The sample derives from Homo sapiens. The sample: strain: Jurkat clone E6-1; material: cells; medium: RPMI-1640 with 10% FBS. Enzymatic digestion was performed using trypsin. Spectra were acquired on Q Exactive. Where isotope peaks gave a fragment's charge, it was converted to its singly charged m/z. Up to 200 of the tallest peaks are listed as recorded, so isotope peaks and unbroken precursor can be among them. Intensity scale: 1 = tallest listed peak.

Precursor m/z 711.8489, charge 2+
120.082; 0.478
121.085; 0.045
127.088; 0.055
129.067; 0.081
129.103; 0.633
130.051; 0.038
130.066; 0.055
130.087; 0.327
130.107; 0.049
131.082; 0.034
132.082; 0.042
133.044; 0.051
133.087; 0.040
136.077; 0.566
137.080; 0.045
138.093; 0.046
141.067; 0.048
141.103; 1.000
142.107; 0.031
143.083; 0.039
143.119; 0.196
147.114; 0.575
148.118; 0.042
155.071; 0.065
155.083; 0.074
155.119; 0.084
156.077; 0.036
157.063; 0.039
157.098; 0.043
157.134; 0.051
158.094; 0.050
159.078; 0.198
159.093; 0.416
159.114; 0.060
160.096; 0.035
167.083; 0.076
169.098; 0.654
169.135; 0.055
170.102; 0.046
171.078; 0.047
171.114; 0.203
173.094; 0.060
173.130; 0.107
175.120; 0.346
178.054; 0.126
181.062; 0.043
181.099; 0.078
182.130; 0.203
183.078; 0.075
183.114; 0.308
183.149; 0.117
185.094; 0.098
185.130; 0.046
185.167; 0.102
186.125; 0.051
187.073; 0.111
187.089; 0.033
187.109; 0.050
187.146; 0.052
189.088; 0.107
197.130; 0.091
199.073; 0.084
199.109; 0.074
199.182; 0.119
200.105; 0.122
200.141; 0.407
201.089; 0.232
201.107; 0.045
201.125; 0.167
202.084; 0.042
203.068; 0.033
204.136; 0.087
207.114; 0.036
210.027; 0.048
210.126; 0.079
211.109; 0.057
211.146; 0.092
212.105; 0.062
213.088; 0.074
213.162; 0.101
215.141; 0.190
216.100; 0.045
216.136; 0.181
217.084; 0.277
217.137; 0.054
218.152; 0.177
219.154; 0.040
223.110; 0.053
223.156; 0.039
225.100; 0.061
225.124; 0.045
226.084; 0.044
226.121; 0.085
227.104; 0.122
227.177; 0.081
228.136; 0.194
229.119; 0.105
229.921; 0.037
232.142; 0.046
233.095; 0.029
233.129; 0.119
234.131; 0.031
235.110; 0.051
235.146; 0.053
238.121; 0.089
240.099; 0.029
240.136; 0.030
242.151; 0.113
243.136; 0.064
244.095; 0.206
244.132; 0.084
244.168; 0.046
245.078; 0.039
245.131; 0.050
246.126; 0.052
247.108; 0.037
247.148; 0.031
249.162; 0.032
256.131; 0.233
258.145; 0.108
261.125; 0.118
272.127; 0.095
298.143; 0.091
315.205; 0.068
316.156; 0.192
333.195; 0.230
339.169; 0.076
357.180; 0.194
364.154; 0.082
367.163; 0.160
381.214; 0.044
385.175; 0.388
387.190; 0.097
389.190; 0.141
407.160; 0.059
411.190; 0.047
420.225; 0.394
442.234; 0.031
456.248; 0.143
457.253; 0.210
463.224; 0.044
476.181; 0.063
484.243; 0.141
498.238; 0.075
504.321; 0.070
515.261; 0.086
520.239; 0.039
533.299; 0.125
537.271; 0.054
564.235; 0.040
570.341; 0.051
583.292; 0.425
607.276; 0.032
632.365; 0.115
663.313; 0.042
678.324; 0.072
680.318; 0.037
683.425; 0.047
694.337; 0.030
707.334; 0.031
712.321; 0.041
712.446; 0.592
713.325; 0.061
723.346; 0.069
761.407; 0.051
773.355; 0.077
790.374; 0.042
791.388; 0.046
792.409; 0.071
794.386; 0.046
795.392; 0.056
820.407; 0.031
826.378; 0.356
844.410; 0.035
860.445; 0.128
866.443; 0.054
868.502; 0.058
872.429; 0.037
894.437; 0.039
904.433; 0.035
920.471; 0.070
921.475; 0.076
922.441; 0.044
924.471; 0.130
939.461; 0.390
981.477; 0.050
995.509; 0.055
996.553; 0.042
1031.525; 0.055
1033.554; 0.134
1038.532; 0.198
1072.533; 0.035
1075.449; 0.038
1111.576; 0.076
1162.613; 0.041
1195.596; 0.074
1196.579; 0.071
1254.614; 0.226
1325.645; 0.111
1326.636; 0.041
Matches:
1. PASEVINEYSWK - secure, 99%
Modifications: none; Formula: C65H95N15O21; Theoretical neutral mass: 1421.6827 Da; Precursor error: +0.4 ppm; Share of listed intensity explained: 37%; Cleavages seen: 10 of 11; Species: Homo sapiens; Observed mass: 1421.683 Da
Matched peaks:
147.114 y1 +K
333.195 y2 +W
420.225 y3 +S
583.292 y4 +Y
826.378 y6 +NE
939.461 y7 +I
1038.532 y8 +V
1254.614 y10 +SE
1325.645 y11 +A
169.098 b2 +PA
256.131 b3 +S
385.175 b4 +E
484.243 b5 +V
129.103 y1-18
130.087 y1-17
922.441 y7-17
238.121 b3-18
367.163 b4-18
141.103 a2
228.136 a3
357.180 a4
456.248 a5
387.190 ASEV internal
407.160 NEY internal
136.077 Y immonium
159.093 W immonium
137.080 Y immonium M+1
142.107 a2 M+1
148.118 y1 M+1
160.096 W immonium M+1
170.102 b2 M+1